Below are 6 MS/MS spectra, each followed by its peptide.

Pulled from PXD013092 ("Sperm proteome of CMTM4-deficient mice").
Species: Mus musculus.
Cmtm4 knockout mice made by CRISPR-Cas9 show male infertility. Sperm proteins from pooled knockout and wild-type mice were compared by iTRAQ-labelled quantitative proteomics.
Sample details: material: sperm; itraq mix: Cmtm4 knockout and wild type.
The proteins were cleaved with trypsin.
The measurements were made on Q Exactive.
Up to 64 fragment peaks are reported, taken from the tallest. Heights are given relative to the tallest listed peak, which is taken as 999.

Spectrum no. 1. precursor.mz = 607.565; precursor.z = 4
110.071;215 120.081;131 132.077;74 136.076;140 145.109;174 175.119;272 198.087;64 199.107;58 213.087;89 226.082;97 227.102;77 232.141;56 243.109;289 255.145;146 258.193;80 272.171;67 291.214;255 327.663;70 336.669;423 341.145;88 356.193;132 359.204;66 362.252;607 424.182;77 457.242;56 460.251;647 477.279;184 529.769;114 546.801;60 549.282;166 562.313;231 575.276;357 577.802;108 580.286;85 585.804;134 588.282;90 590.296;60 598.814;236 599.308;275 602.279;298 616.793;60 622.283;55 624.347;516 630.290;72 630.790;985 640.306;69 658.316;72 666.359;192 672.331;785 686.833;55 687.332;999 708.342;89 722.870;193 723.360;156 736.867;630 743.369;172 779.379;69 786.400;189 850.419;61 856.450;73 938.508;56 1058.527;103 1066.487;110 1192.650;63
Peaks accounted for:
immonium H	110.071
immonium Y	136.076
intact tag	145.109
y1	175.119
internal PD	213.087
b1	232.141
y2-NH3	255.145
y2	272.171
y6-H2O²⁺	327.663
y6²⁺	336.669
y3	359.204
y4	460.251
y5	575.276
b4	580.286
b10²⁺	602.279
b11²⁺	630.790
y6	672.331
b12²⁺	687.332
b5	708.342
b13²⁺	736.867
y7	743.369
b6	779.379
b14²⁺	786.400
b7	850.419
y8	856.450
b9	1066.487
Proposed sequence: [iTRAQ4plex]-SGYQQAASEHGLVVIAPDTSPR, almost certain, 99%
Mods: an iTRAQ 4-plex tag on the N-terminus
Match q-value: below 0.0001
Species: Mus musculus

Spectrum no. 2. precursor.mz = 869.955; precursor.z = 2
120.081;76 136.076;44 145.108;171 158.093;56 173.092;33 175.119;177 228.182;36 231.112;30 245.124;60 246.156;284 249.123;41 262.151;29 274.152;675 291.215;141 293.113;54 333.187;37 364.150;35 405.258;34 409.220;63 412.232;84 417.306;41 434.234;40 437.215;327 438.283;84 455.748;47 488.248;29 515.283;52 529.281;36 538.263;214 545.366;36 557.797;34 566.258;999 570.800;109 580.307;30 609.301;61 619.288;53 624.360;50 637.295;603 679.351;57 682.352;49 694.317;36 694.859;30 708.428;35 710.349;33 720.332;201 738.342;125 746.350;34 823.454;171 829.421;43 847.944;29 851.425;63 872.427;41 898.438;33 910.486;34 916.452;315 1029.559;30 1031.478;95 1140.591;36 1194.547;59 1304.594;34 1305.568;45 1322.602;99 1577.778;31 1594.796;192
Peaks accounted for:
immonium F	120.081
immonium Y	136.076
intact tag	145.108
y1-NH3	158.093
y1	175.119
y2-NH3	245.124
y2	262.151
y3	333.187
b1	417.306
y4	434.234
b6²⁺	529.281
b2	545.366
b7-H2O²⁺	570.800
y6	682.352
b9-H2O²⁺	694.859
b3	708.428
b4	823.454
y7	829.421
y8-H2O	898.438
b5	910.486
y8	916.452
y9	1031.478
b7-H2O	1140.591
y10	1194.547
y11-H2O	1304.594
y11-NH3	1305.568
y11	1322.602
Proposed sequence: [iTRAQ4plex]-K[iTRAQ4plex]QYDSFTFTASR, almost certain, 99%
Mods: an iTRAQ 4-plex tag on the N-terminus and an iTRAQ 4-plex tag on K1
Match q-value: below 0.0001
Species: Mus musculus

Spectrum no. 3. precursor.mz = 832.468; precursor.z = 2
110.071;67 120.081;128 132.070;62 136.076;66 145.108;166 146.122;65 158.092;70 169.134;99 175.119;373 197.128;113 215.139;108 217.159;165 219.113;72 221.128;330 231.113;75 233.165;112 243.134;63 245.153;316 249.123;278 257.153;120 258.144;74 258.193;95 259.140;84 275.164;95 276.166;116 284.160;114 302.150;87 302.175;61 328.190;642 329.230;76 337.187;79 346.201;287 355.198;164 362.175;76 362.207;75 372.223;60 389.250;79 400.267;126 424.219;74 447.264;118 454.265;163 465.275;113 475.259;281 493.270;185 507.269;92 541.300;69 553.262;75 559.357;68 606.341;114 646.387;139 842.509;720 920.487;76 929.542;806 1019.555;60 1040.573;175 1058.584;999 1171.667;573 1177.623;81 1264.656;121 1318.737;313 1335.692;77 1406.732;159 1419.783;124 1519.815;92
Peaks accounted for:
intact tag	145.108
y1-NH3	158.092
y1	175.119
b1	258.193
y2-NH3	259.140
y2	276.166
b2	329.230
b3	400.267
y8	920.487
y9	1019.555
y11	1177.623
y12	1264.656
y13	1335.692
y14	1406.732
Proposed sequence: [iTRAQ4plex]-IAASSAVMGLIETTR, highly likely, 90%
Mods: an iTRAQ 4-plex tag on the N-terminus
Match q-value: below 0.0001
Species: Mus musculus

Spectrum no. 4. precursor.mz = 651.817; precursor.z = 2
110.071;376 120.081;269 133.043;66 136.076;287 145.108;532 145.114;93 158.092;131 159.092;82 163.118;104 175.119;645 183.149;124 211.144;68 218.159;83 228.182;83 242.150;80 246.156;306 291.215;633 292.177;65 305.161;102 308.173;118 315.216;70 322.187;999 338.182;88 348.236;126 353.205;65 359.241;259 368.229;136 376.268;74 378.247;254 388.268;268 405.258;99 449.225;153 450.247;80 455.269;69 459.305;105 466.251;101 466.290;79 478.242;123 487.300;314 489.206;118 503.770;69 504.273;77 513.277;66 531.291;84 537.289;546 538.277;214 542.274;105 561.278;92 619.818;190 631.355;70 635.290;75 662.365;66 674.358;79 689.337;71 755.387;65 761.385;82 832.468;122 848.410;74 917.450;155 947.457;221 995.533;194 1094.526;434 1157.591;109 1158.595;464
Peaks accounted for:
immonium F	120.081
intact tag	145.108
y1-NH3	158.092
y1	175.119
b1	292.177
y2-NH3	305.161
y2	322.187
a3	450.247
b3	478.242
b4-CH4SO	561.278
parent-CH4SO²⁺	619.818
b5-CH4SO	689.337
b6-H2O	848.410
b7-CH4SO	917.450
y8-CH4SO	947.457
Proposed sequence: [iTRAQ4plex]-FGEM[Oxidation]QLDFR, almost certain, 98%
Mods: an iTRAQ 4-plex tag on the N-terminus and oxidation on M4
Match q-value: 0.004
Species: Mus musculus

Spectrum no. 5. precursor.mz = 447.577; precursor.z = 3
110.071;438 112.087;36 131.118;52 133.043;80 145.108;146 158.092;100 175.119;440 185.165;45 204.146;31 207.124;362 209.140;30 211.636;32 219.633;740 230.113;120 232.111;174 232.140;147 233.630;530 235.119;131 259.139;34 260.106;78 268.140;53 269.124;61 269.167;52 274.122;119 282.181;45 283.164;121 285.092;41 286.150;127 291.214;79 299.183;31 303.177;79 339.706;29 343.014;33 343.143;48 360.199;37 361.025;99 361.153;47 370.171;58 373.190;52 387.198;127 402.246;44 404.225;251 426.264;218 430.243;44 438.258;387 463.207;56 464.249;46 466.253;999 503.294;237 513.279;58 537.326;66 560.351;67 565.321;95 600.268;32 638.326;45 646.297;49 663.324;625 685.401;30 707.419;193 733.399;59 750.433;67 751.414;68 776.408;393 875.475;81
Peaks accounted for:
immonium H	110.071
immonium R-NH3	112.087
immonium C(cam)	133.043
intact tag	145.108
y1-NH3	158.092
y1	175.119
a1	204.146
internal PH-CO	207.124
internal TQ	230.113
internal C[Carbamidomethyl]V-CO	232.111
b1	232.140
b3²⁺	233.630
internal PH	235.119
internal C[Carbamidomethyl]V	260.106
internal LC[Carbamidomethyl]	274.122
b4²⁺	283.164
y2-NH3	286.150
y2	303.177
b5²⁺	339.706
internal C[Carbamidomethyl]VT-H2O	343.143
internal C[Carbamidomethyl]VT	361.153
internal VLC[Carbamidomethyl]	373.190
y3-NH3	387.198
y3	404.225
a3	438.258
b3	466.253
y4	503.294
a4	537.326
b4	565.321
y5-NH3	646.297
y5	663.324
y6	776.408
y7	875.475
Proposed sequence: [iTRAQ4plex]-SPHVLC[Carbamidomethyl]VTQR, almost certain, 99%
Mods: an iTRAQ 4-plex tag on the N-terminus and carbamidomethylation on C6
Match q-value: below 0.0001
Species: Mus musculus

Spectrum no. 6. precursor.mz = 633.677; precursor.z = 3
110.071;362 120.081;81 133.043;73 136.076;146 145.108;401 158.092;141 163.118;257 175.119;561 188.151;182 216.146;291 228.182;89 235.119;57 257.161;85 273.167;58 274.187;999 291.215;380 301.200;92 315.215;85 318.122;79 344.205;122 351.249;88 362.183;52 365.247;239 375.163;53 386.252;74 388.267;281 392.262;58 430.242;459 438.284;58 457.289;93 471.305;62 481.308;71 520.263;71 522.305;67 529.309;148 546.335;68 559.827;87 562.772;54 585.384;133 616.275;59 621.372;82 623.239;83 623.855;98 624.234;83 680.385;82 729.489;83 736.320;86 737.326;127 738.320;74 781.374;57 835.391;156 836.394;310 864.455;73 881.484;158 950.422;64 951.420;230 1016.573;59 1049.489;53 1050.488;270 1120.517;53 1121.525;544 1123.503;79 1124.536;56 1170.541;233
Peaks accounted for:
immonium Y	136.076
intact tag	145.108
y1-NH3	158.092
y1	175.119
a1	188.151
b1	216.146
y2-NH3	257.161
y2	274.187
b2	344.205
b4²⁺	365.247
b3	457.289
b7²⁺	559.827
b8²⁺	623.855
b4	729.489
y9	1170.541
Proposed sequence: [iTRAQ4plex]-AQLK[iTRAQ4plex]PYEQTYDVR, almost certain, 99%
Mods: an iTRAQ 4-plex tag on the N-terminus and an iTRAQ 4-plex tag on K4
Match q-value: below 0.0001
Species: Mus musculus